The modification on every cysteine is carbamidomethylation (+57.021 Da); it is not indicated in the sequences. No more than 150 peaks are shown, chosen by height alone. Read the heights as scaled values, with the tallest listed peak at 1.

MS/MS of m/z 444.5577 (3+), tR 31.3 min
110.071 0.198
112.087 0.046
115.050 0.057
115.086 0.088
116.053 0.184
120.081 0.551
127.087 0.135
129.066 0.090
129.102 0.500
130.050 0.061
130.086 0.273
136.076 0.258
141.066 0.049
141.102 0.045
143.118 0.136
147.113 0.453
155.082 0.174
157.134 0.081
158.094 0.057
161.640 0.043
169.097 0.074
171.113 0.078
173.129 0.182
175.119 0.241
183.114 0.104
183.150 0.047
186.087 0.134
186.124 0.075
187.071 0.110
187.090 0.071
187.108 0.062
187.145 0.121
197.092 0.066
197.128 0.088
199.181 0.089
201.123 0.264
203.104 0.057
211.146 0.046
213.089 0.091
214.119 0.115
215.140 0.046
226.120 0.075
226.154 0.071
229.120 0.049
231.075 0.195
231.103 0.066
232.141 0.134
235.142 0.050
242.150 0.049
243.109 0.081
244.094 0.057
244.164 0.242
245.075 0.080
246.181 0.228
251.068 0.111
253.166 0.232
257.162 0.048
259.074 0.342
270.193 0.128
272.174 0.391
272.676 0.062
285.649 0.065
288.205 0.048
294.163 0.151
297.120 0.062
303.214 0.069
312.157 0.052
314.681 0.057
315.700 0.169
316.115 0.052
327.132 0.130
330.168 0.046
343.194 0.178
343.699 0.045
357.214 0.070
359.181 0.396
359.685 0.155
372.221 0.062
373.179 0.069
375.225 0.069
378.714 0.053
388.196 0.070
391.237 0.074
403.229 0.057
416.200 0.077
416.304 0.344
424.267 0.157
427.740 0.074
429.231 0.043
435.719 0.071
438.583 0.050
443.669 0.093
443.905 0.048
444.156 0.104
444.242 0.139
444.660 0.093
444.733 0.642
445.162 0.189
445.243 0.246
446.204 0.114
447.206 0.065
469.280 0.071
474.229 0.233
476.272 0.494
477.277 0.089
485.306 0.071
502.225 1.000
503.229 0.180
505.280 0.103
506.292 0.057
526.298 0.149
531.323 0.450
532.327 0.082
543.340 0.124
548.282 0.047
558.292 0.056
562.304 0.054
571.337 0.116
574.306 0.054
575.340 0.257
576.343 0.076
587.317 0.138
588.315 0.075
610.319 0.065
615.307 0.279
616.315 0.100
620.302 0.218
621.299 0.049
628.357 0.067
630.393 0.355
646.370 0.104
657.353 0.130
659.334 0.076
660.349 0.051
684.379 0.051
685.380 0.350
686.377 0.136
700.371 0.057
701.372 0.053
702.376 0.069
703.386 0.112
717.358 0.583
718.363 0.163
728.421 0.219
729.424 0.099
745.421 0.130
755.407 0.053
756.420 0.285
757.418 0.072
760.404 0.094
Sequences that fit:
  SREELPDNFPK	99%
Monoisotopic mass: 1330.6517 Da
Share of listed intensity explained: 29%
Measured neutral mass: 1330.651 Da
Fragment annotation:
- 502.23: b4
- 717.36: y6
- 120.08: imm. F
- 129.10: y1-H2O
- 147.11: y1
- 359.18: y6²⁺
- 615.31: b5
- 130.09: y1-NH3
- 244.16: y2
- 474.23: a4
- 620.30: y5
- 503.23: b4 M+1
- 718.36: y6 M+1
- 359.69: y6²⁺ M+1
- 587.32: a5
- 327.13: PDN internal
- 505.28: y4
- 616.32: b5 M+1
- 588.32: a5 M+1
- 391.24: y3
- 226.15: y2-H2O
- 373.18: b3
- 112.09: imm. R-NH3
Probable co-eluting peptide: LRPGFGGAVTEVK, 3+, precursor 444.25. Ions: y2 246.18, b2 270.19, y3 375.23, b4 424.27, y4 476.27, b5 571.34, y5 575.34, b6 628.36, b7 685.38

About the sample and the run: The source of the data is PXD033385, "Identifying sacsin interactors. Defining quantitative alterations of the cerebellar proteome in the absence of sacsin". Organisms in this study: Homo sapiens and Mus musculus. Conditions of this sample: strain: C57BL/6; material: cerebellum; genotype: Sacs knockout; extract: whole tissue lysate (8 M urea); method: Orbitrap Exploris 480. Digestion: trypsin. The fragments were produced by HCD.